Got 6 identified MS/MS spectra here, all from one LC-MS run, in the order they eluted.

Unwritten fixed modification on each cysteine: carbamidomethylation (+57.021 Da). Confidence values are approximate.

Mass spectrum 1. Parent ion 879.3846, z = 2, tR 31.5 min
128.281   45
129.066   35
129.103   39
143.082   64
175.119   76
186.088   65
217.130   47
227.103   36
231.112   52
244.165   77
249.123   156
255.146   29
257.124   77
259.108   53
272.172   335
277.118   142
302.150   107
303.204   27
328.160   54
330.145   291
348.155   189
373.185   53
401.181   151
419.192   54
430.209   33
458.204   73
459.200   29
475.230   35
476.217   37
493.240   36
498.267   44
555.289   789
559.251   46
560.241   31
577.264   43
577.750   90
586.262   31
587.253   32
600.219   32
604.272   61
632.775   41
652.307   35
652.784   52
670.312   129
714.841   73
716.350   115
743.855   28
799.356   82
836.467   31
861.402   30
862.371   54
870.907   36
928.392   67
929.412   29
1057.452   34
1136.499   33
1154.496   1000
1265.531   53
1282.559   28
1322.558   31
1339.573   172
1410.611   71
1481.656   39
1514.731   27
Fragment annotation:
- y1 +R, 175.119
- y2 +P, 272.172
- y4 +PE, 498.267
- y5 +G, 555.289
- y6 +N[Deamidated], 670.312
- y7 +E, 799.356
- y8 +E, 928.392
- y9 +E, 1057.452
- y10 +P, 1154.496
- y10^2, 577.750
- y11 +Q, 1282.559
- y12 +G, 1339.573
- y13 +A, 1410.611
- y14 +A, 1481.656
- b2 +EF, 277.118
- b3 +A, 348.155
- b4 +A, 419.192
- b5 +G, 476.217
- b6 +Q, 604.272
- y2-NH3, 255.146
- y6-H2O, 652.307
- y11-NH3, 1265.531
- y11-H2O^2, 632.775
- y12-NH3, 1322.558
- b2-H2O, 259.108
- b3-H2O, 330.145
- b4-H2O, 401.181
- b5-H2O, 458.204
- b6-H2O, 586.262
- a2, 249.123
- AG internal, 129.066
- AA internal, 143.082
- GQ internal, 186.088
- PE internal, 227.103
- AGQ internal, 257.124
- AAGQ internal, 328.160
- PEEEN[Deamidated] internal, 600.219
ID: EFAAGQPEEEN[Deamidated]GPEPR
How sure: 99%
Close rivals: none found
Share of listed intensity explained: 79%
Bonds covered: 13 of 15
Measured neutral mass: 1756.755 Da

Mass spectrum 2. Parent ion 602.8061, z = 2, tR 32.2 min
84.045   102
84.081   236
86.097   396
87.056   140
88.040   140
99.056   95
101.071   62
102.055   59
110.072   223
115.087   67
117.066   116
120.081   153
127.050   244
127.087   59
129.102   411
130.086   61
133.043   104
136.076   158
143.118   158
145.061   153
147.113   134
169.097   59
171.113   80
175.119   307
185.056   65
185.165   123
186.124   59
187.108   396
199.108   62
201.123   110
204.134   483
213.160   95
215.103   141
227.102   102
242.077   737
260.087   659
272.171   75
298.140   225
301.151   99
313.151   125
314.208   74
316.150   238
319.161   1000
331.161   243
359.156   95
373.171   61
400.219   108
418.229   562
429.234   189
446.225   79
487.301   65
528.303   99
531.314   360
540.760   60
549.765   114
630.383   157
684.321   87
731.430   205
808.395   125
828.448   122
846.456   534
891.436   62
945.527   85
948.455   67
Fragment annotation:
- y1 +K, 147.113
- y2 +G, 204.134
- y3 +N[Deamidated], 319.161
- y4 +V, 418.229
- y5 +I, 531.314
- y6 +V, 630.383
- y7 +T, 731.430
- y8 +D, 846.456
- y9 +V, 945.527
- b2 +GS, 145.061
- b3 +D, 260.087
- b4 +V, 359.156
- y1-H2O, 129.102
- y1-NH3, 130.086
- y2-H2O, 186.124
- y2-NH3, 187.108
- y3-H2O, 301.151
- y4-H2O, 400.219
- y8-H2O, 828.448
- b2-H2O, 127.050
- b3-H2O, 242.077
- a2, 117.066
- a4, 331.161
- VI-CO internal, 185.165
- TV internal, 201.123
- VI internal, 213.160
- DV internal, 215.103
- VDT-H2O internal, 298.140
- TVI internal, 314.208
- VDT internal, 316.150
- DTVI internal, 429.234
- imm. K-NH3, 84.081
- imm. L/I, 86.097
- imm. D, 88.040
ID: GSDVDTVIVN[Deamidated]GK
How sure: 99%
Close rivals: none found
Share of listed intensity explained: 75%
Bonds covered: 10 of 11
Measured neutral mass: 1203.598 Da

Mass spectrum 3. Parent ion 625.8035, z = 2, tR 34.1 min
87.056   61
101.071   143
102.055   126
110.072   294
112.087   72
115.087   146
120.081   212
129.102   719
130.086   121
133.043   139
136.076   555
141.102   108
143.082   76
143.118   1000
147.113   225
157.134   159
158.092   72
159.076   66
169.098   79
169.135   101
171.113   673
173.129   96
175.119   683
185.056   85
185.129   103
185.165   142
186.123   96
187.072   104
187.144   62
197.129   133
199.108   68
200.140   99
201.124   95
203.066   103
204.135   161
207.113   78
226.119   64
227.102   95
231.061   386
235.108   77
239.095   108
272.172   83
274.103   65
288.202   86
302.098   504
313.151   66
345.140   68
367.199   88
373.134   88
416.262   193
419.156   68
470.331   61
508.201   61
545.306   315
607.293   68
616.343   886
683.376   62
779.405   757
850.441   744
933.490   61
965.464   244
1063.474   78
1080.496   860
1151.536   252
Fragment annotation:
- y1 +R, 175.119
- y2 +L, 288.202
- y3 +Q, 416.262
- y4 +E, 545.306
- y5 +A, 616.343
- y6 +Y, 779.405
- y7 +A, 850.441
- y8 +D, 965.464
- y9 +N[Deamidated], 1080.496
- y10 +A, 1151.536
- b2 +VA, 171.113
- y1-NH3, 158.092
- y9-NH3, 1063.474
- a2, 143.118
- AN[Deamidated]-CO internal, 159.076
- AN[Deamidated] internal, 187.072
- N[Deamidated]D-CO internal, 203.066
- AY-CO internal, 207.113
- N[Deamidated]D internal, 231.061
- AY internal, 235.108
- AN[Deamidated]D internal, 302.098
- AN[Deamidated]DA internal, 373.134
- imm. Q, 101.071
- imm. E, 102.055
- imm. R-NH3, 112.087
- imm. Y, 136.076
ID: VAN[Deamidated]DAYAEQLR
How sure: 99%
Close rivals: none found
Share of listed intensity explained: 67%
Bonds covered: 10 of 10
Source protein: Methyl-accepting chemotaxis sensory transducer (Moth_0572, Q2RKY7)
Measured neutral mass: 1249.592 Da

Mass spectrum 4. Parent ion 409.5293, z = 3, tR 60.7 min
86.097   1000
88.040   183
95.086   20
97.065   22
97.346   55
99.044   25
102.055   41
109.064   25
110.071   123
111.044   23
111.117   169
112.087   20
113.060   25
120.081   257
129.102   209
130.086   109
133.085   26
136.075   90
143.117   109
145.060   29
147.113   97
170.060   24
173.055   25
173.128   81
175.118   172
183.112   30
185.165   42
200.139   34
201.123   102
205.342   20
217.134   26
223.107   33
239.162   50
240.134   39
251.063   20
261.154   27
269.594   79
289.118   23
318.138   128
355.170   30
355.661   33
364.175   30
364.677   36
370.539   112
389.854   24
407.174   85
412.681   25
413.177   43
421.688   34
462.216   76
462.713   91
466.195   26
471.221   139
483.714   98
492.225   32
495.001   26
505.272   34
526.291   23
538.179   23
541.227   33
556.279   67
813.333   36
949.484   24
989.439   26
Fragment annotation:
- y1 +K, 147.113
- y2 +N, 261.154
- y4 +PF, 505.272
- y7^2 +D[Cation:Ca]LA, 421.688
- y8^2 +V, 471.221
- y10^2 +GI, 556.279
- b2 +DG, 173.055
- b5 +IVD[Cation:Ca], 538.179
- y1-H2O, 129.102
- y1-NH3, 130.086
- y7-H2O^2, 412.681
- y7-NH3^2, 413.177
- y8-H2O^2, 462.216
- y8-NH3^2, 462.713
- a1, 88.040
- a2, 145.060
- imm. L/I, 86.097
- imm. F, 120.081
ID: DGIVDLAPFNK and a calcium ion in place of two protons (+37.947 Da), position not fixed by the fragments
How sure: 90%
Close rivals: none found
Measured neutral mass: 1225.566 Da

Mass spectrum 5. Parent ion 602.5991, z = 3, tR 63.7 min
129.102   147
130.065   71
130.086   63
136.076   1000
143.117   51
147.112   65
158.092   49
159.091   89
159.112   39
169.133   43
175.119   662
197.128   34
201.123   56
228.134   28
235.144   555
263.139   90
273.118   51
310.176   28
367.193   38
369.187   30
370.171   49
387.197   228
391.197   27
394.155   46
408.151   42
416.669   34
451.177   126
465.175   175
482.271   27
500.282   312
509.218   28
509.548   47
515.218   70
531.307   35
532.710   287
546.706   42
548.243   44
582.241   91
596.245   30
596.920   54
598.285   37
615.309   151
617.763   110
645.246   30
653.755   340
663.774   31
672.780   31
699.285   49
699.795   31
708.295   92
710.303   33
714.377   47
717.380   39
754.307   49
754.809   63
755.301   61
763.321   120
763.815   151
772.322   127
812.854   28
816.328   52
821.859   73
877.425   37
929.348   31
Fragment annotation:
- y1 +R, 175.119
- y3 +PD, 387.197
- y4 +L, 500.282
- y5 +D, 615.309
- y6 +V, 714.377
- y10^2, 672.780
- y11^2 +A, 708.295
- y12^2 +Q, 772.322
- y12^3, 515.218
- y13^2 +V, 821.859
- y13^3, 548.243
- b2 +YV, 263.139
- b3 +Q, 391.197
- b7, 929.348
- y1-NH3, 158.092
- y2-NH3, 273.118
- y3-H2O, 369.187
- y3-NH3, 370.171
- y4-H2O, 482.271
- y5-NH3, 598.285
- y10-H2O^2, 663.774
- y12-H2O^2, 763.321
- y12-NH3^2, 763.815
- y13-H2O^2, 812.854
- a2, 235.144
- precursor-NH3^3, 596.920
- VQ internal, 228.134
- imm. Y, 136.076
- imm. W, 159.091
ID: YVQAWENYVDLPDR and a calcium ion in place of two protons (+37.947 Da), position not fixed by the fragments
How sure: 90%
Close rivals: none found
Measured neutral mass: 1804.775 Da

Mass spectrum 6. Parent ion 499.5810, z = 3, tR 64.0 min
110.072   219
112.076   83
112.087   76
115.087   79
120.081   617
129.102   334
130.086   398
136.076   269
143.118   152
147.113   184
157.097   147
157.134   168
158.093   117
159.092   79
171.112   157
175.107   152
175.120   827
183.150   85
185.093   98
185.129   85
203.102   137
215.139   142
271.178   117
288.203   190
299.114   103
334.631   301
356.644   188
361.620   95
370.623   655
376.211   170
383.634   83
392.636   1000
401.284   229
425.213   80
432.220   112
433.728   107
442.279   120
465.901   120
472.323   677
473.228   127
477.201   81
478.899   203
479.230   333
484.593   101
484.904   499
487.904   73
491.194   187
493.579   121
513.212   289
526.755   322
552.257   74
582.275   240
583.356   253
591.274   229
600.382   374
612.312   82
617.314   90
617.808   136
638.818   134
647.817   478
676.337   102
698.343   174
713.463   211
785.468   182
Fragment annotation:
- y1 +R, 175.120
- y2 +L, 288.203
- y3 +L, 401.284
- y4 +A, 472.323
- y5 +Q, 600.382
- y6 +L, 713.463
- y7^2 +D[Cation:Ca], 433.728
- y9^2 +GE, 526.755
- y10^2 +E, 591.274
- y11^2 +L, 647.817
- y12^2 +T, 698.343
- y12^3, 465.901
- b2 +TT, 203.102
- y1-NH3, 158.093
- y2-NH3, 271.178
- y5-NH3, 583.356
- y7-NH3^2, 425.213
- y10-H2O^2, 582.275
- y11-H2O^2, 638.818
- b2-H2O, 185.093
- a2, 175.107
- precursor-H2O^3, 493.579
- imm. R-NH3, 112.087
ID: TTLEGEDLQALLR + a calcium ion in place of two protons (+37.947 Da) (site open)
How sure: 90%
Close rivals: none found
Measured neutral mass: 1495.721 Da

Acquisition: Organism: Moorella thermoacetica ATCC 39073. Experimental condition: strain: ATCC 39073; material: spores; treatment: sporulation at 55 °C; medium: meat liver agar; extract: total spore protein extract. Digestion of the proteins employed trypsin. Acquired on Exactive Plus with HCD.